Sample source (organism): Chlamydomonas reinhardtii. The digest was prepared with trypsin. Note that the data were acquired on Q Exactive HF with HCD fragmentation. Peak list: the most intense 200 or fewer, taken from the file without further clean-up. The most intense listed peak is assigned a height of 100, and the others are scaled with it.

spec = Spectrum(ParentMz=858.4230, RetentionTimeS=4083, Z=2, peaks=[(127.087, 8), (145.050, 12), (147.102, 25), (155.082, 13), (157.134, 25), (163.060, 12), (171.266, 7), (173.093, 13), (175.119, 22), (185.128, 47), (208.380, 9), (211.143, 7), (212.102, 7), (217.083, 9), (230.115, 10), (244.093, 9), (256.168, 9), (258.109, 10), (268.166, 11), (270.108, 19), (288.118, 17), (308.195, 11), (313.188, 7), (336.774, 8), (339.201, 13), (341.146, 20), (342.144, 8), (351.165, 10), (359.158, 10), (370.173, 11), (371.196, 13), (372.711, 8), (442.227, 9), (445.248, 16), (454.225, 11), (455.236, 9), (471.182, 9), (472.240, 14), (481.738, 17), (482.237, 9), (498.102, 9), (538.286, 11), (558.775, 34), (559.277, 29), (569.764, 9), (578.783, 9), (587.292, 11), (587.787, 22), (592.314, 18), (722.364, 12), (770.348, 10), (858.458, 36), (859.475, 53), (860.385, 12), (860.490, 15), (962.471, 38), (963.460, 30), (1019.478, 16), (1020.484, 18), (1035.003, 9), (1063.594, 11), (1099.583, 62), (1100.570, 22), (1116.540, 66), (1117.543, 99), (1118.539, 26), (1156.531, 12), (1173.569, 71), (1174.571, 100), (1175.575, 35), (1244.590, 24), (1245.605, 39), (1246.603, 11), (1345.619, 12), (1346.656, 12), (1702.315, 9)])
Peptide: LAADTAGPGPGSEFGGGVR, almost certain
Monoisotopic mass: 1714.8275 Da | Share of listed intensity explained: 48% | Bond coverage: 11 of 18 | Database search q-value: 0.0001 | Source protein: Flagellar associated protein (CHLRE_06g297200v5, A0A2K3DQN7) | Organism: Chlamydomonas reinhardtii | Observed mass: 1714.831 Da | Order not shown by the fragments: L1-A2, P10-E13, G15-V18
Fragment annotation:
157.134  a2
175.119  y1
185.128  b2
212.102  int GPG
230.115  int TAG
256.168  b3
258.109  int AAD
270.108  int ADT-H2O
288.118  int ADT
359.158  int AADT
371.196  b4
445.248  y5
454.225  b5-H2O
472.240  b5
481.738  y10++
482.237  y10++ iso1
558.775  y12++
559.277  y12++ iso1
578.783  y13-NH3++
587.292  y13++
592.314  y6
962.471  y10
1019.478  y11
1020.484  y11 iso1
1116.540  y12
1156.531  y13-NH3
1173.569  y13
1174.571  y13 iso1
1175.575  y13 iso2
1244.590  y14